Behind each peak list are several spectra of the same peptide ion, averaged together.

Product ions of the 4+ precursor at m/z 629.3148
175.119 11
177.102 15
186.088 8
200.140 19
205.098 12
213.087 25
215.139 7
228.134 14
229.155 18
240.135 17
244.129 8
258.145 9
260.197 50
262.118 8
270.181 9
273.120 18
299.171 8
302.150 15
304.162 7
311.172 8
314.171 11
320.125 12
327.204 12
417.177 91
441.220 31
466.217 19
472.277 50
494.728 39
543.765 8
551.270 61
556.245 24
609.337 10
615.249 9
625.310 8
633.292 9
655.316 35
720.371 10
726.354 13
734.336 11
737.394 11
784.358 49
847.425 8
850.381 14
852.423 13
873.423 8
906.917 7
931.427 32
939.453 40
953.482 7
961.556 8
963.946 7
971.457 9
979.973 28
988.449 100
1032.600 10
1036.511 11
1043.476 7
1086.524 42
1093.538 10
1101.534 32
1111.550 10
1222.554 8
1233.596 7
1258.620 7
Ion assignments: 240.135 = b3-H2O, 258.145 = b3, 260.197 = y2, 273.120 = int SAN, 299.171 = int ANL, 311.172 = b4-H2O, 472.277 = y4, 543.765 = y9++, 609.337 = y5, 720.371 = y6-NH3, 737.394 = y6, 852.423 = y7, 939.453 = y8, 971.457 = y17-NH3++, 979.973 = y17++, 1036.511 = y18++, 1086.524 = y9, 1093.538 = y19++, 1233.596 = y10
What it could be:
* GLSANLGERPANTFFSDQHPDLK	confident, 99%
Theoretical neutral mass: 2513.2299 Da
Matched intensity: 29%
Bond coverage: 12 of 22
Order taken from the database: G1-S3, G7-T13, P20-D21, L22-K23

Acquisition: Sample origin: Escherichia coli. MS/MS fragmentation: HCD.